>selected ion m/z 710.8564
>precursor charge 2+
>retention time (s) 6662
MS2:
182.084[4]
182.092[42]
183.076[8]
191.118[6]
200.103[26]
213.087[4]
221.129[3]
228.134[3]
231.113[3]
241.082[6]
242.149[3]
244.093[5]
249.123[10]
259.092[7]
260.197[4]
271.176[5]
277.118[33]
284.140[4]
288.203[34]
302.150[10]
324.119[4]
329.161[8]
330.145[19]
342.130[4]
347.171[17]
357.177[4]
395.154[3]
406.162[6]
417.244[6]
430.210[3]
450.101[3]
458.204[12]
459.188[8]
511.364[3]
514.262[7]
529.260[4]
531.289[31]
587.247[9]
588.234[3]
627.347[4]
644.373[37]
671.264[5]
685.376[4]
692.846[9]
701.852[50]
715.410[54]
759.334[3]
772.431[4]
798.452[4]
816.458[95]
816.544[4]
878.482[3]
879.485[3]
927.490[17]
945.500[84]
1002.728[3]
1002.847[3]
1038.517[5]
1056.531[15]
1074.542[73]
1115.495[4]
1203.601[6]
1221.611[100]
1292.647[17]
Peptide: QAFEETALNELR
How sure: 99%
Modifications: none | Elemental formula: C61H97N17O22 | Monoisotopic mass: 1419.6994 Da | Precursor mass error: -0.8 ppm | Explained intensity: 90% | Protein: Partitioning protein, ParB family (CT1851, Q8KBD7) | Location: 53-64 | Taxon: Chlorobaculum tepidum | Stretches of unproven order: L11-R12
Annotated peaks: 1221.611: y10, 816.458: y7, 945.500: y8, 1074.542: y9, 715.410: y6, 701.852: prec-H2O 2+, 182.092: b2-H2O, 644.373: y5, 288.203: y2, 277.118: FE internal, 531.289: y4, 200.103: b2, 330.145: b3-NH3, 1292.647: y11, 347.171: b3, 927.490: y8-H2O, 1056.531: y9-H2O, 458.204: b4-H2O, 249.123: FE-CO internal, 587.247: b5-H2O, 459.188: b4-NH3, 329.161: b3-H2O, 183.076: b2-NH3, 259.092: EE internal, 514.262: y4-NH3, 417.244: y3, 1203.601: y10-H2O, 241.082: EE-H2O internal, 406.162: FEE internal, 244.093: NE internal, 271.176: y2-NH3, 1115.495: b10-H2O, 798.452: y7-H2O, 627.347: y5-NH3, 357.177: LNE internal, 529.260: y9-NH3 2+, 759.334: b7-H2O, 588.234: b5-NH3, 228.134: LN internal

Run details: The sample originates from Chlorobaculum tepidum TLS. The proteins were cleaved with trypsin. Ions fragmented via HCD.